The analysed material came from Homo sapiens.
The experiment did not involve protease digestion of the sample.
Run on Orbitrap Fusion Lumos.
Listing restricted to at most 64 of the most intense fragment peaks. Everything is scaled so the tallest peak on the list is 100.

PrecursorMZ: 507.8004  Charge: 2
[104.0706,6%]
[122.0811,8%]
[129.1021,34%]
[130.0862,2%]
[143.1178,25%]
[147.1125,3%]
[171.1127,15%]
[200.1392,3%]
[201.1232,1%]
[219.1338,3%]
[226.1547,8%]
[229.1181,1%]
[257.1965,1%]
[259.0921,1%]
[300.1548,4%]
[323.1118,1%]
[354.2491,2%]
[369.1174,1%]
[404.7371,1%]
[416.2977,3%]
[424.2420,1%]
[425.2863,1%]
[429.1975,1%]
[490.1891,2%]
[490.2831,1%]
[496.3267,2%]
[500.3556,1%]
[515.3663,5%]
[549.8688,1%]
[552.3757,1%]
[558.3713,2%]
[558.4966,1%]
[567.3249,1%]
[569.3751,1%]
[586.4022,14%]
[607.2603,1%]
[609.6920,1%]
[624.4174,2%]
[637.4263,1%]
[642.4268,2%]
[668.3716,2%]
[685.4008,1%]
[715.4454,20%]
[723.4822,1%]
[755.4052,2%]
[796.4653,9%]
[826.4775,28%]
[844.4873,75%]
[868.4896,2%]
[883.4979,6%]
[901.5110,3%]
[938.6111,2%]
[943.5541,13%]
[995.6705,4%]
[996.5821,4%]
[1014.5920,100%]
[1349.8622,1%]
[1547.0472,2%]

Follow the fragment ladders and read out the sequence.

Precursor m/z 507.8004, charge 2+, neutral mass 1013.586 Da.

y series, read from the C-terminus, beginning at water plus a proton (19.018):
y1 147.1125: +128.0947 = K
y3 416.2977: +269.1852 = a gap that may be L/I + R (this step gives no order)
y4 515.3663: +99.0686 = V
y5 586.4022: +71.0359 = A
y6 715.4454: +129.0432 = E
y7 844.4873: +129.0419 = E
y8 943.5541: +99.0668 = V
Gap between the last y ion and the whole peptide (MH+): 71.04 = A

b ions in order from the N-terminus, measured from a proton (1.007):
b2 171.1127: +170.1054 = a gap that may be A + V, or G + L/I (this step gives no order)
b3 300.1548: +129.0421 = E
b4 429.1975: +129.0427 = E
b? 755.4052: +326.2077 = a gap, left open
b? 868.4896: +113.0844 = L/I
From the last b ion to the whole peptide (MH+, less water): 128.09 = K

Given the precursor mass, the b ion at 755.4052 and the y ion at 416.2977 break bonds that are 156.10 apart: R

The peptide that matches is AVEEAVRLK, with a calculated mass of 1013.587 Da. Telling L from I takes more than these masses.

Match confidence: very high
What each peak is: precursor (1014.5920), y(7) (844.4873), y(1)-H2O (129.1021), y(7)-H2O (826.4775), a(2) (143.1178), y(6) (715.4454), b(2) (171.1127), y(5) (586.4022), y(8) (943.5541), y(4) (515.3663), b(3) (300.1548), y(1) (147.1125), y(3) (416.2977), y(1)-NH3 (130.0862), b(7) (755.4052), b(8) (868.4896), internal-EE (259.0921), b(4) (429.1975), internal-VE-CO (201.1232), y(5)-NH3 (569.3751), internal-VE (229.1181)